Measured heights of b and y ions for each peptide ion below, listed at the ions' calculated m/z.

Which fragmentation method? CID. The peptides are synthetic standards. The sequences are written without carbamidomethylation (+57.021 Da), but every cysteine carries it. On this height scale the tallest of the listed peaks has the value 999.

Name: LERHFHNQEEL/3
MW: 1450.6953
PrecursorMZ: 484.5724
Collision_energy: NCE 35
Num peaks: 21
243.134 74 b2
261.145 12 y2
268.651 3 b4^2
342.185 1 b5^2
385.177 2 y6^2
390.187 2 y3
399.235 4 b3
410.714 24 b6^2
467.736 24 b7^2
527.241 1 y8^2
531.765 52 b8^2
536.294 3 b4
596.286 210 b9^2
605.292 8 y9^2
632.289 2 y5
660.808 999 b10^2
669.813 26 y10^2
683.362 5 b5
769.348 1 y6
820.421 4 b6
934.464 1 b7

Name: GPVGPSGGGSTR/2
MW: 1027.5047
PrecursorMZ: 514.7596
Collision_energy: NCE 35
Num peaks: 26
155.081 81 b2
175.119 35 y1
254.150 135 b3
276.167 16 y2
311.151 195 y7^2
311.171 195 b4
359.678 163 y8^2
363.199 11 y3
388.188 208 y9^2
408.224 24 b5
420.220 60 y4
437.723 132 y10^2
477.242 167 y5
486.249 358 y11^2
495.256 129 b6
534.263 304 y6
552.278 28 b7
609.299 14 b8
621.295 67 y7
666.321 12 b9
718.348 810 y8
753.353 9 b10
775.369 999 y9
854.400 16 b11
874.438 160 y10
971.490 1 y11

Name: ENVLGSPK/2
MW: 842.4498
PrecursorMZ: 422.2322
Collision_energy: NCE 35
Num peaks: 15
147.113 4 y1
244.093 115 b2
244.166 115 y2
251.155 2 y5^2
331.198 203 y3
343.161 43 b3
357.711 3 y7^2
388.219 999 y4
456.245 21 b4
501.303 399 y5
513.267 4 b5
600.299 84 b6
600.372 84 y6
697.352 2 b7
714.414 3 y7

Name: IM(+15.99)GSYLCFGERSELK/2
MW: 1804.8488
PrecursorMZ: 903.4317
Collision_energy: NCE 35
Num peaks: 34
260.197 86 y2
261.127 28 b2
318.148 29 b3
389.239 61 y3
405.180 42 b4
476.271 127 y4
563.271 66 y9^2
568.244 101 b5
632.373 447 y5
665.800 61 b11^2
681.328 78 b6
701.345 148 y11^2
709.316 65 b12^2
744.861 109 y12^2
761.415 145 y6
773.372 999 y13^2
773.837 999 b13^2
818.437 587 y7
830.379 243 b14^2
841.358 133 b7
965.505 420 y8
988.427 28 b8
1045.448 13 b9
1125.536 728 y9
1174.491 108 b10
1238.620 352 y10
1330.592 87 b11
1401.683 137 y11
1417.624 88 b12
1488.715 41 y12
1545.737 295 y13
1546.667 667 b13
1659.750 142 b14
1692.772 9 y14

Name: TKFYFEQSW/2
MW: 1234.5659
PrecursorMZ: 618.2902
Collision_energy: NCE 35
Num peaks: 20
205.097 230 y1
230.150 265 b2
292.129 424 y2
344.179 4 b5^2
377.218 118 b3
408.700 4 b6^2
420.188 220 y3
472.729 11 b7^2
516.245 69 b8^2
540.282 999 b4
549.230 409 y4
567.766 18 y8^2
687.350 868 b5
696.299 800 y5
816.393 472 b6
859.362 167 y6
944.451 599 b7
1006.430 828 y7
1031.483 648 b8
1134.526 7 y8

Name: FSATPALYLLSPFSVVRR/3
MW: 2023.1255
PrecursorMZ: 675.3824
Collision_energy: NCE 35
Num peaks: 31
235.108 44 b2
265.182 1 y4^2
306.145 6 b3
331.220 3 y2
382.232 1 y6^2
407.193 70 b4
430.759 5 y7^2
474.275 23 y8^2
504.245 1 b5
529.357 3 y4
530.817 9 y9^2
575.282 4 b6
587.359 20 y10^2
616.389 2 y5
668.890 20 y11^2
688.366 3 b7
725.432 19 y12^2
760.951 28 y13^2
763.457 6 y6
809.477 999 y14^2
860.001 218 y15^2
860.510 218 y7
895.520 659 y16^2
939.036 146 y17^2
947.542 1 y8
964.514 4 b9
1060.626 2 y9
1077.598 2 b10
1164.630 1 b11
1261.683 1 b12
1336.774 1 y11

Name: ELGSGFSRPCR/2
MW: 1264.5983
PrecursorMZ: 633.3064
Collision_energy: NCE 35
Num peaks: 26
243.134 54 b2
300.155 3 b3
335.150 2 y2
338.171 38 y5^2
387.187 8 b4
411.706 12 y6^2
432.202 306 y3
440.216 62 y7^2
444.209 20 b5
466.235 19 b9^2
483.732 49 y8^2
512.243 130 y9^2
546.251 25 b10^2
568.785 999 y10^2
588.303 107 y4
591.277 12 b6
675.336 24 y5
678.309 2 b7
822.404 15 y6
834.410 161 b8
879.425 10 y7
931.463 7 b9
966.457 6 y8
1023.479 59 y9
1091.494 93 b10
1136.563 5 y10

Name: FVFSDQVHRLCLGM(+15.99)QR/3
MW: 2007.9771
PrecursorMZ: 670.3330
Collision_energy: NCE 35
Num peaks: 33
247.144 47 b2
254.121 2 y4^2
303.178 4 y2
394.213 8 b3
447.220 4 y7^2
450.213 6 y3
481.245 10 b4
507.234 20 y4
525.271 97 y8^2
558.783 70 b9^2
593.800 111 y9^2
596.271 37 b5
615.325 47 b10^2
620.318 31 y5
643.334 74 y10^2
695.340 30 b11^2
707.364 109 y11^2
724.330 8 b6
751.882 12 b12^2
764.877 91 y12^2
780.349 50 y6
780.393 50 b13^2
808.393 263 y13^2
823.398 15 b7
853.911 8 b14^2
881.927 999 y14^2
893.433 23 y7
917.940 9 b15^2
931.462 27 y15^2
960.457 30 b8
1049.534 2 y8
1116.558 2 b9
1229.643 1 b10

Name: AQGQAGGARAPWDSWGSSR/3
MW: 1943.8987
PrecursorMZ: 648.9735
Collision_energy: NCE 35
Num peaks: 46
200.103 37 b2
257.124 14 b3
262.151 3 y2
340.162 6 y6^2
349.183 7 y3
385.183 27 b4
397.675 1 y7^2
399.204 9 b9^2
406.204 45 y4
434.723 10 b10^2
456.220 40 b5
483.249 30 b11^2
490.715 5 y8^2
513.242 9 b6
539.241 49 y9^2
570.263 24 b7
574.760 21 y10^2
576.289 11 b12^2
592.284 25 y5
633.802 38 b13^2
641.300 30 b8
677.318 14 b14^2
679.316 49 y6
688.329 31 y12^2
716.839 45 y13^2
745.350 379 y14^2
770.358 27 b15^2
780.869 346 y15^2
794.343 19 y7
797.401 9 b9
798.869 6 b16^2
842.385 2 b17^2
844.898 78 y16^2
868.438 18 b10
873.409 999 y17^2
885.901 1 b18^2
937.438 3 y18^2
965.491 2 b11
980.422 17 y8
1077.475 19 y9
1148.512 7 y10
1151.570 3 b12
1266.597 1 b13
1304.613 1 y11
1353.629 1 b14
1375.650 1 y12

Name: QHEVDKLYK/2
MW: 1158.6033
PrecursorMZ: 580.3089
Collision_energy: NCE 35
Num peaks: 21
266.125 93 b2
276.181 35 y4^2
305.135 32 b5^2
310.176 155 y2
333.695 4 y5^2
369.182 35 b6^2
383.229 35 y6^2
395.167 88 b3
423.260 153 y3
425.725 22 b7^2
507.256 480 b8^2
516.280 385 y8^2
551.355 999 y4
609.263 177 b5
666.382 232 y5
737.358 43 b6
765.451 300 y6
850.442 49 b7
894.493 652 y7
1013.505 338 b8
1031.552 87 y8

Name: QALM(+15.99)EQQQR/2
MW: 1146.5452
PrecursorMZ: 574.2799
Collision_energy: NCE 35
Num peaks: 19
175.119 164 y1
200.103 80 b2
280.151 10 y4^2
303.178 437 y2
313.187 108 b3
418.190 494 y6^2
431.236 739 y3
460.222 144 b4
474.732 782 y7^2
510.251 82 y8^2
559.295 698 y4
589.265 97 b5
688.337 999 y5
717.324 103 b6
835.373 346 y6
845.382 88 b7
948.457 299 y7
973.441 164 b8
1019.494 29 y8